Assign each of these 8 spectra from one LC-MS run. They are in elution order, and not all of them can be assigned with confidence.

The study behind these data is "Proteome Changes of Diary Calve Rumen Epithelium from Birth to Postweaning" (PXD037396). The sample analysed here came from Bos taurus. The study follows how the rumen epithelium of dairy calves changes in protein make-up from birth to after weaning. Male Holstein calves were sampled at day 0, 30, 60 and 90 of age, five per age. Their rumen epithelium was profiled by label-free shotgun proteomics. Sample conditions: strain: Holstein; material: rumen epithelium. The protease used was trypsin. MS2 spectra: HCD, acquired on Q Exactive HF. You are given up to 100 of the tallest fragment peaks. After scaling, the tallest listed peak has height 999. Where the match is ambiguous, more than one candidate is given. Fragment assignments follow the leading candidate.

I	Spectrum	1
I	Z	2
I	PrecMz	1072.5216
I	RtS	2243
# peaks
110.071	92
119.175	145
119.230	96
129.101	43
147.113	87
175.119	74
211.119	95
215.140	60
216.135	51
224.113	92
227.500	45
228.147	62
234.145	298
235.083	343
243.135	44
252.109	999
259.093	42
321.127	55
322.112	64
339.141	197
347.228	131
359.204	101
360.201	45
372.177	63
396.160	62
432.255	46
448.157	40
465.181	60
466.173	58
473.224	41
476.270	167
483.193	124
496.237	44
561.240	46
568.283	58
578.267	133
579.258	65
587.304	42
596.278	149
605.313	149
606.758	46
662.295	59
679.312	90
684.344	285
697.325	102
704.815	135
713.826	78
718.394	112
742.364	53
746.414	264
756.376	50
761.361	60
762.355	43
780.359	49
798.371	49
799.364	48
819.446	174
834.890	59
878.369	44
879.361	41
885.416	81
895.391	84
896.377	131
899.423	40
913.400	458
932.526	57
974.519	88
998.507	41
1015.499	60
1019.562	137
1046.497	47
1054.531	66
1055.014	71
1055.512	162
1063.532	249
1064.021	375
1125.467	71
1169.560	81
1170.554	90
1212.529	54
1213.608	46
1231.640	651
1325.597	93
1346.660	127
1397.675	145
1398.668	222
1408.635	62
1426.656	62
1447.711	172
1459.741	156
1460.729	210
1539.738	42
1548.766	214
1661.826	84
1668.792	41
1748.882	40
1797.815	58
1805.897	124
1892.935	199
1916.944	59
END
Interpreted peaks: y_1 +K at 147.113; y_2 +S at 234.145; y_3 +I at 347.228; y_4 +E at 476.270; y_5 +E at 605.313; y_6 +L at 718.394; y_7 +T at 819.446; y_8 +L at 932.526; y_9 +S at 1019.562; y_11 +PD at 1231.640; y_12 +D at 1346.660; y_13 +T at 1447.711; y_14 +T at 1548.766; y_15 +L at 1661.826; y_16 +S at 1748.882; y_17 +G at 1805.897; y_18 +S at 1892.935; y_19++ +H at 1015.499; b_2 +NH at 252.109; b_3 +S at 339.141; b_4 +G at 396.160; b_5 +S at 483.193; b_6 +L at 596.278; b_7 +T at 697.325; b_8 +T at 798.371; b_9 +D at 913.400; b_11 +PD at 1125.467; b_12++ +S at 606.758; b_13 +L at 1325.597; b_14 +T at 1426.656; b_14++ at 713.826; b_15 +L at 1539.738; b_16++ +E at 834.890; b_17 +E at 1797.815; y_1-H2O at 129.101; y_2-H2O at 216.135; y_5-H2O at 587.304; b_2-NH3 at 235.083; b_3-H2O at 321.127; b_3-NH3 at 322.112; b_5-H2O at 465.181; b_5-NH3 at 466.173; b_6-H2O at 578.267; b_6-NH3 at 579.258; b_7-H2O at 679.312; b_8-H2O at 780.359; b_9-H2O at 895.391; b_9-NH3 at 896.377; b_14-H2O at 1408.635; b_14-H2O++ at 704.815; b_15-H2O++ at 761.361; a_2 at 224.113; a_6 at 568.283; prec-NH3++ at 1064.021; internal-LT at 215.140; internal-LE at 243.135; internal-EE at 259.093; internal-LEE at 372.177; internal-TLEE at 473.224; imm. H at 110.071
Potential peptides:
* NHSGSLTTDPDSLTLEEISK - 99%
Looks chimeric with: ARPFPDGLAEDIDKGEVSAR [z=2] - y_1 at 175.119; b_2 at 228.147; y_4 at 432.255; b_6 at 684.344; y_7 at 746.414; y_9 at 974.519; b_10 at 1054.531; b_11 at 1169.560; b_13 at 1397.675; y_14 at 1459.741

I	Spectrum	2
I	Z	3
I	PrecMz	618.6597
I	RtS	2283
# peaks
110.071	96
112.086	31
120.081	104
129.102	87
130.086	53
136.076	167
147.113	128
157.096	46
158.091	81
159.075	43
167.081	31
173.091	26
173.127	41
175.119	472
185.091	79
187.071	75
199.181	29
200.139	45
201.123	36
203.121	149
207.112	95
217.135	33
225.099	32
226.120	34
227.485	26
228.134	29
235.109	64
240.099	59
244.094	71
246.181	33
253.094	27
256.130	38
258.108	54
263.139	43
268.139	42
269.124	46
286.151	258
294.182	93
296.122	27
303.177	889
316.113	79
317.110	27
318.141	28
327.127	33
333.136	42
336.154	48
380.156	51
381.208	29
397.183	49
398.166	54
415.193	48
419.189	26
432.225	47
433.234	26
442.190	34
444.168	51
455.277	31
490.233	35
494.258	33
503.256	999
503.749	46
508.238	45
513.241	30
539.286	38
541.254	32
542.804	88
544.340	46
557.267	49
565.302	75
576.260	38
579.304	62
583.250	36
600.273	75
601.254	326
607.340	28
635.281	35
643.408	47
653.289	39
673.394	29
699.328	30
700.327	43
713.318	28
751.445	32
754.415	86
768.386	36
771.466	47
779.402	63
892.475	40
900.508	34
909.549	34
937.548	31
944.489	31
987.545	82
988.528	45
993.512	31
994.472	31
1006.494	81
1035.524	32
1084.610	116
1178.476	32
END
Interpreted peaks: y_1 +K at 147.113; y_2 +V at 246.181; y_5 +NLA at 544.340; y_6 +V at 643.408; y_7 +Q at 771.466; y_8 +E at 900.508; y_9 +S at 987.545; y_10 +P at 1084.610; y_10++ at 542.804; b_2 +YA at 235.109; b_3 +T at 336.154; b_5 +TA at 508.238; y_1-H2O at 129.102; y_1-NH3 at 130.086; b_3-H2O at 318.141; b_4-H2O at 419.189; b_5-H2O at 490.233; b_6-H2O at 653.289; a_2 at 207.112; imm. Y at 136.076
Potential peptides:
* YATTAYVPSEQVNLAVK - 99%

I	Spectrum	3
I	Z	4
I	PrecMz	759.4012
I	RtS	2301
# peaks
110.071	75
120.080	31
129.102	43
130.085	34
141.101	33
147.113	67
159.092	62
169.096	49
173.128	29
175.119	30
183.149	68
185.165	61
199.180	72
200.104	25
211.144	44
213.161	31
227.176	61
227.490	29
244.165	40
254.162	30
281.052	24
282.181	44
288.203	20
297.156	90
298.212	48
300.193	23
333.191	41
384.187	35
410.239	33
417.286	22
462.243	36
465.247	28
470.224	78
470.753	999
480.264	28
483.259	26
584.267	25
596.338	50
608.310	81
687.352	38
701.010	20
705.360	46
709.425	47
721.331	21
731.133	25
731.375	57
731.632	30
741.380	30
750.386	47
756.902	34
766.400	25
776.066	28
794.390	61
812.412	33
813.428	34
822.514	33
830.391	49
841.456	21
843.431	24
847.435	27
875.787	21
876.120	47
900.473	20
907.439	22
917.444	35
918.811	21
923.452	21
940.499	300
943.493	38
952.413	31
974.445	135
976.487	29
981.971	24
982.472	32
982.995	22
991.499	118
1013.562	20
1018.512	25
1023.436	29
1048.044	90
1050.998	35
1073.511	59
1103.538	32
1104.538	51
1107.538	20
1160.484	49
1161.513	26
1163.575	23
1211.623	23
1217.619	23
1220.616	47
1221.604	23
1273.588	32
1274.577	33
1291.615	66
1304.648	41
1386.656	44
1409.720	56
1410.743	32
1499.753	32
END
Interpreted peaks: y_1 +K at 147.113; y_2 +W at 333.191; y_5 +PEQ at 687.352; y_6 +R at 843.431; y_7 +P at 940.499; y_7++ at 470.753; y_10 +GVD at 1211.623; y_12 +PT at 1409.720; y_12++ at 705.360; y_17++ at 981.971; y_20++ +LLH at 1163.575; y_20+++ at 776.066; y_23+++ +SVI at 875.787; b_2 +IP at 211.144; b_3 +A at 282.181; b_4 +Q at 410.239; b_6 +SV at 596.338; b_7 +I at 709.425; b_8 +L at 822.514; b_15++ at 813.428; b_20++ at 1048.044; b_21+++ +P at 731.375; y_1-H2O at 129.102; y_1-NH3 at 130.085; y_7-NH3++ at 462.243; y_23-NH3++ at 1304.648; a_2 at 183.149; internal-PA-CO at 141.101; internal-PA at 169.096; internal-VI-CO at 185.165; internal-AQ at 200.104; internal-VI at 213.161; internal-PR at 254.162; internal-PAQ at 297.156; internal-SVI at 300.193; internal-PAQS at 384.187; internal-PTGVD at 470.224; internal-PAQSV at 483.259; internal-PRPEQ at 608.310; internal-PRPEQW at 794.390; imm. H at 110.071; imm. W at 159.092; y_23+++ isotope at 876.120; y_17++ isotope at 982.472
Potential peptides:
* IPAQSVILLHAC(cam)AHNPTGVDPRPEQWK - 99%
Looks chimeric with: IIAFVGSPVEDNEK [z=2] - b_2 at 227.176; b_3 at 298.212; y_7 at 830.391; y_9 at 974.445; b_10 at 1013.562; y_10 at 1073.511; y_12 at 1291.615

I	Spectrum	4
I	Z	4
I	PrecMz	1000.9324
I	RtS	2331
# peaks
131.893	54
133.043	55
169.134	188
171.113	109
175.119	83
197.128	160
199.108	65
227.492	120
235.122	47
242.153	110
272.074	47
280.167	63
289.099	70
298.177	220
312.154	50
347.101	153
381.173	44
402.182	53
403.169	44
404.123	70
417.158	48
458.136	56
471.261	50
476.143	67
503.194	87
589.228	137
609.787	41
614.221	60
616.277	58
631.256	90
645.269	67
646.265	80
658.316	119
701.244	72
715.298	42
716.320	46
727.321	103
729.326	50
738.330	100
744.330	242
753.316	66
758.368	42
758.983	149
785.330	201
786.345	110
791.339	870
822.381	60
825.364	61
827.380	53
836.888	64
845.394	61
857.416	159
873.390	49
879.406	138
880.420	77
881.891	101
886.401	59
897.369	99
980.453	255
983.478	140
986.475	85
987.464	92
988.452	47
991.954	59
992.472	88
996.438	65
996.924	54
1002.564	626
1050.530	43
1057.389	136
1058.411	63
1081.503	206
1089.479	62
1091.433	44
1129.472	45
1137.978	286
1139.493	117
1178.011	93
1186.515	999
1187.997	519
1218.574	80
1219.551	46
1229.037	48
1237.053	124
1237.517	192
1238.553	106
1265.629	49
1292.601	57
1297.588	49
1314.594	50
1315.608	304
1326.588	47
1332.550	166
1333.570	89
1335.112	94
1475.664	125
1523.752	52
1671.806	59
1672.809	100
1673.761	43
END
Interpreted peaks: y_1 +R at 175.119; y_8 at 822.381; y_9 +G at 879.406; y_10 +T at 980.453; y_11 +T at 1081.503; y_12 +H at 1218.574; y_12++ at 609.787; y_13 +P at 1315.608; y_13++ at 658.316; y_14 +C(cam) at 1475.664; y_14++ at 738.330; y_21++ at 1137.978; y_21+++ at 758.983; y_22++ +P at 1186.515; y_22+++ at 791.339; y_25++ +PVT at 1335.112; b_2 +IQ at 242.153; b_3 +C(cam) at 402.182; b_5 +QD at 645.269; b_6 +V at 744.330; b_7 +L at 857.416; b_8 +E at 986.475; b_11 +C(cam)AD at 1332.550; y_13-H2O at 1297.588; y_14-H2O++ at 729.326; y_16-H2O++ at 827.380; y_22-NH3++ at 1178.011; y_25-NH3++ at 1326.588; b_6-NH3 at 727.321; b_9-NH3 at 1129.472; prec-H2O++++ at 996.438; internal-PV-CO at 169.134; internal-TP-CO at 171.113; internal-PV at 197.128; internal-TP at 199.108; internal-PH at 235.122; internal-PVT-H2O at 280.167; internal-QC(cam) at 289.099; internal-PVT at 298.177; internal-DPV at 312.154; internal-C(cam)AD at 347.101; internal-C(cam)QD at 404.123; internal-QC(cam)Q at 417.158; internal-EC(cam)AD at 476.143; internal-C(cam)QDV at 503.194; internal-PPGEC(cam)C(cam) at 701.244; imm. C(cam) at 133.043
Potential peptides:
* IQC(cam)QDVLEC(cam)ADPVTPPGEC(cam)C(cam)PVC(cam)PHTTGGGNTNFGR - 90%

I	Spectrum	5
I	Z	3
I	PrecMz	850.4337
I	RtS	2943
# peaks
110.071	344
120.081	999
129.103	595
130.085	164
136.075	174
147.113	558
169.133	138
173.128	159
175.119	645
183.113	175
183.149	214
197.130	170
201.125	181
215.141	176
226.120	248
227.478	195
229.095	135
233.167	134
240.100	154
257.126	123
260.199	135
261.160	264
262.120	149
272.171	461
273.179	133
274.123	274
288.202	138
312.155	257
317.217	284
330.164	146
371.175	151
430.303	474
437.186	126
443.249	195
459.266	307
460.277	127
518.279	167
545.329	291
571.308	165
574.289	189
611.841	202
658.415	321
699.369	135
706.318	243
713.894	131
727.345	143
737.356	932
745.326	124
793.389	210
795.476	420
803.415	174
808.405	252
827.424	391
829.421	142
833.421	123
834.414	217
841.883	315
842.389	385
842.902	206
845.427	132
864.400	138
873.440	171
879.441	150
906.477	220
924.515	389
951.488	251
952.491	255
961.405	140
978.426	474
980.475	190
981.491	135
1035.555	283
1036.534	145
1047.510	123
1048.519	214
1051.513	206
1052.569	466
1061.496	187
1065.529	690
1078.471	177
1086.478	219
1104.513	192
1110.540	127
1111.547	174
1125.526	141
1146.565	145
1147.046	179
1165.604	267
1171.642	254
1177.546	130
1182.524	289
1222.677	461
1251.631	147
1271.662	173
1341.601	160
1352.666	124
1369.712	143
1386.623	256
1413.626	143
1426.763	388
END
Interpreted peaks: y_1 +R at 175.119; y_4 +NAV at 459.266; y_5 +D at 574.289; y_6 +Y at 737.356; y_8 +TI at 951.488; y_9 +N at 1065.529; y_11 +SV at 1251.631; y_12 +T at 1352.666; b_2 +VT at 201.125; b_3 +E at 330.164; b_4 +L at 443.249; b_5 +Q at 571.308; b_6 +Q at 699.369; b_7 +Q at 827.424; y_7-NH3 at 833.421; y_9-H2O at 1047.510; b_2-H2O at 183.113; b_3-H2O at 312.155; a_2 at 173.128; internal-PLC(cam) at 371.175; imm. Y at 136.075; y_8 isotope at 952.491
Potential peptides:
* VTELQQQPLC(cam)TSVNTIYDNAVR - 90%
Looks chimeric with: KNNFSDTGNFGFGIQEHIDLGIK [z=3] - y_1 at 147.113; y_3 at 317.217; y_4 at 430.303; y_5 at 545.329; y_6 at 658.415; b_6 at 706.318; y_8 at 924.515; b_9 at 978.426; y_9 at 1052.569; y_11 at 1222.677; y_13 at 1426.763

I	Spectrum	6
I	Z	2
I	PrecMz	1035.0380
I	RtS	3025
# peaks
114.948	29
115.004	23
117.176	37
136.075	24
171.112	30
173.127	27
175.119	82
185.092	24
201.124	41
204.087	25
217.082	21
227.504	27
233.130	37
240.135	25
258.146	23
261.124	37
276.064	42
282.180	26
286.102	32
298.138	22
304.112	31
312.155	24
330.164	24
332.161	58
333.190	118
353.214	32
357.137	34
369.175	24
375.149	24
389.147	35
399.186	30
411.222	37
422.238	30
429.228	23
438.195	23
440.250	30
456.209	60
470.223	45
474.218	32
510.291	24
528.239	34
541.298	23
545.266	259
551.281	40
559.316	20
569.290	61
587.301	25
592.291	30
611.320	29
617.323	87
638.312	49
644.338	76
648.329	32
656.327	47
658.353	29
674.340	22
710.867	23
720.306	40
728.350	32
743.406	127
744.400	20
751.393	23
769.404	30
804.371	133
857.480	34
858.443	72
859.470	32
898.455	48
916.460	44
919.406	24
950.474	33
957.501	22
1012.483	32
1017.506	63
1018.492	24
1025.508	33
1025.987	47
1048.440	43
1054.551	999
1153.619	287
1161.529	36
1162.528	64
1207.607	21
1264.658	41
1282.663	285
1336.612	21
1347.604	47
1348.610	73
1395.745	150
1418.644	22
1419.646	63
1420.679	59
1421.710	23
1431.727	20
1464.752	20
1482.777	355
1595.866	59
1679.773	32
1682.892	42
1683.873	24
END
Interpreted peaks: y_1 +R at 175.119; y_3 +SA at 333.190; y_5 +PD at 545.266; y_6 +V at 644.338; y_7 +V at 743.406; y_8 +D at 858.443; y_9 +V at 957.501; y_10 +P at 1054.551; y_11 +V at 1153.619; y_12 +E at 1282.663; y_13 +L at 1395.745; y_14 +S at 1482.777; y_15 +I at 1595.866; y_16 +S at 1682.892; b_2 +VA at 171.112; b_3 +S at 258.146; b_5 +ES at 474.218; b_6 +I at 587.301; b_7 +S at 674.340; b_9 +LE at 916.460; y_5-NH3 at 528.239; y_12-H2O at 1264.658; y_14-H2O at 1464.752; b_3-H2O at 240.135; b_4-H2O at 369.175; b_5-H2O at 456.209; b_6-H2O at 569.290; b_7-H2O at 656.327; b_8-H2O at 769.404; b_9-H2O at 898.455; internal-SI-CO at 173.127; internal-SI at 201.124; internal-SE at 217.082; internal-SES-H2O at 286.102; internal-SES at 304.112; internal-PVD at 312.155; internal-ESI at 330.164; internal-ASES at 375.149; internal-VPDS at 399.186; internal-VPVD at 411.222; internal-PVDVV at 510.291
Potential peptides:
* VASESISLEVPVDVVPDSAR - 99%

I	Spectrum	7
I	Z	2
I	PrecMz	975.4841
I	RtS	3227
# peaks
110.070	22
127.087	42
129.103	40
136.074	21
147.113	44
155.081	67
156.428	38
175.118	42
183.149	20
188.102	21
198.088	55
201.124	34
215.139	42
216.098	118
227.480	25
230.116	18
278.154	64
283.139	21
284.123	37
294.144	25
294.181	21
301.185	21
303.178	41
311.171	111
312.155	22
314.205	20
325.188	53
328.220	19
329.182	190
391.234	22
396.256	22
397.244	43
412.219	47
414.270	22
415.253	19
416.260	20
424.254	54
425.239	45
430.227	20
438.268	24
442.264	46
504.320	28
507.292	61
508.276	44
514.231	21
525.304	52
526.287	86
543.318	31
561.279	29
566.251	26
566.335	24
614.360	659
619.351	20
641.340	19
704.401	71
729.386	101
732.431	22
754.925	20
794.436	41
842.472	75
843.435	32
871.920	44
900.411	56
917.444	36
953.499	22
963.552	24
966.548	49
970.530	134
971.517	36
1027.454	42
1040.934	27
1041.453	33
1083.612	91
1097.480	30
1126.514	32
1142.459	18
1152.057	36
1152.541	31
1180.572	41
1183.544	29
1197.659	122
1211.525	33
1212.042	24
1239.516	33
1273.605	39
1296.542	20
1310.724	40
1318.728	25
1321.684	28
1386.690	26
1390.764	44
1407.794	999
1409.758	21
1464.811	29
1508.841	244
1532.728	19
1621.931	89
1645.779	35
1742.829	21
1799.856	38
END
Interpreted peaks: y_1 +R at 175.118; y_6 at 641.340; y_8 +FE at 917.444; y_11 +ENI at 1273.605; y_12 +I at 1386.690; b_10 at 1180.572; y_8-NH3 at 900.411; imm. Y at 136.074
Potential peptides:
* AIDYTIENIFESAPNPR - 70%

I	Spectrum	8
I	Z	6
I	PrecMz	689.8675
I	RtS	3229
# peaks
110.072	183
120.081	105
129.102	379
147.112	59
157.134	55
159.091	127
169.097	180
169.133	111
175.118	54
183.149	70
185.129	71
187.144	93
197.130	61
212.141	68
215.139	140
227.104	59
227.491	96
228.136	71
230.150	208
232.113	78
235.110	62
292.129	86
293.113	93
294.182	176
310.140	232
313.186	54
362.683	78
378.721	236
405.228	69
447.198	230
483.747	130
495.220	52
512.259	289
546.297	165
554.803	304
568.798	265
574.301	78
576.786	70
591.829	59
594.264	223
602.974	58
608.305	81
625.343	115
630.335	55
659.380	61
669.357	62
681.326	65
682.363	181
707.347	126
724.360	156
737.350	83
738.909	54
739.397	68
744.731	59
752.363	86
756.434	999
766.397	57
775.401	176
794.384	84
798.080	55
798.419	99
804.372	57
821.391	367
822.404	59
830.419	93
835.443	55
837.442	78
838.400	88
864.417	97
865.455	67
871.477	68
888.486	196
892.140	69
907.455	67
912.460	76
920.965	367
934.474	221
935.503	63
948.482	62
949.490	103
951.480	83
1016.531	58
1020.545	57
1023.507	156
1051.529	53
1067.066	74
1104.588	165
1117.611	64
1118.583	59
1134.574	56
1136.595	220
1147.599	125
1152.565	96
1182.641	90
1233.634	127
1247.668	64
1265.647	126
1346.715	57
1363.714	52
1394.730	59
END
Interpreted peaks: y_1 +K at 147.112; y_2 +F at 294.182; y_7 at 838.400; y_8 +L at 951.480; y_10 +PV at 1147.599; y_10++ at 574.301; y_17++ at 1016.531; y_18++ +T at 1067.066; y_19+++ +V at 744.731; y_20+++ +C(cam) at 798.080; b_2 +IT at 215.139; b_10 at 1152.565; b_10++ at 576.786; b_11 +L at 1265.647; b_30+++ at 1118.583; y_1-H2O at 129.102; b_2-H2O at 197.130; b_10-H2O at 1134.574; a_2 at 187.144; imm. H at 110.072; imm. F at 120.081; imm. W at 159.091; y_20+++ isotope at 798.419
Potential peptides:
* ITWLAETEHALPVPAIC(cam)VTYEHLITKPVLGKDEDFK - 90%